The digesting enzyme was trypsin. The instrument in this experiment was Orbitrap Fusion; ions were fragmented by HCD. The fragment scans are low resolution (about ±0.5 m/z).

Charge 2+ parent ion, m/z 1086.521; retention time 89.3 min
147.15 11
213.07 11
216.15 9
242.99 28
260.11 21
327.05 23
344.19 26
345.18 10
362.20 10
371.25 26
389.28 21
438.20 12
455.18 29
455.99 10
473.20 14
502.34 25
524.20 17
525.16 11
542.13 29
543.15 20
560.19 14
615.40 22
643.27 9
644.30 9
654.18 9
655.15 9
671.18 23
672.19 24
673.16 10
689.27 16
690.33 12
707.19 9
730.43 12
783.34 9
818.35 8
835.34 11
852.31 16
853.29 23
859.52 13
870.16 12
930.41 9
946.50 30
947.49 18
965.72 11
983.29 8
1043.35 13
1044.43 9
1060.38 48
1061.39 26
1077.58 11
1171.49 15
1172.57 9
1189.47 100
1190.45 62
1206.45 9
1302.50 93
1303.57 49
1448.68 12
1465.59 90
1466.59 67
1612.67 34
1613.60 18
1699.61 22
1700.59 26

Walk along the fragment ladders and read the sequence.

From precursor m/z 1086.521 and charge 2+, the neutral mass comes to 2171.027 Da.

y series (read from the C-terminus; start 19.018, water plus a proton):
y1 147.15: +128.13 = K/Q
y2 260.11: +112.96 = L/I
y3 389.28: +129.17 = E
y4 502.34: +113.06 = L/I
y5 615.40: +113.06 = L/I
y6 730.43: +115.03 = D
y7 859.52: +129.09 = E
y8 946.50: +86.98 = S
y9 1060.38: +113.88 = N
y10 1189.47: +129.09 = E
y11 1302.50: +113.03 = L/I
y12 1465.59: +163.09 = Y
y13 1612.67: +147.08 = F
y14 1699.61: +86.94 = S
Delta mass, final y ion to intact peptide (MH+): 472.42 = a stretch of undetermined residues

b series, reading in from the N-terminus, initial value a proton (1.007):
b? 473.20: +472.19 = a stretch of undetermined residues
b? 560.19: +86.99 = S
b? 707.19: +147.00 = F
b? 870.16: +162.97 = Y
b? 983.29: +113.13 = L/I

Result: {472.19}SFYLENSEDLLEL(K/Q), incomplete where a mass is shown. L is written for L/I.

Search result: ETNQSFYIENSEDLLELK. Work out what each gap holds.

The gap of 472.19 is ETNQ, calculated 472.192.
Its calculated mass is 2171.027 Da, and the precursor gives 2171.027.

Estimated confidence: very high
Assignments:
147.15 y(1)+
260.11 y(2)+
389.28 y(3)+
502.34 y(4)+
615.40 y(5)+
730.43 y(6)+
859.52 y(7)+
946.50 y(8)+
1060.38 y(9)+
1189.47 y(10)+
1302.50 y(11)+
1465.59 y(12)+
1612.67 y(13)+
1699.61 y(14)+
473.20 b(4)+
560.19 b(5)+
707.19 b(6)+
870.16 b(7)+
983.29 b(8)+
242.99 y(2)-NH3+
1043.35 y(9)-NH3+
1171.49 y(10)-H2O+
1448.68 y(12)-NH3+
213.07 b(2)-H2O+
327.05 b(3)-H2O+
455.18 b(4)-H2O+
542.13 b(5)-H2O+
689.27 b(6)-H2O+
852.31 b(7)-H2O+
853.29 b(7)-NH3+
1077.58 prec-H2O++
947.49 y(8)+ isotope
1044.43 y(9)-NH3+ isotope
1061.39 y(9)+ isotope
1172.57 y(10)-H2O+ isotope
1190.45 y(10)+ isotope
1303.57 y(11)+ isotope
1466.59 y(12)+ isotope
1613.60 y(13)+ isotope
1700.59 y(14)+ isotope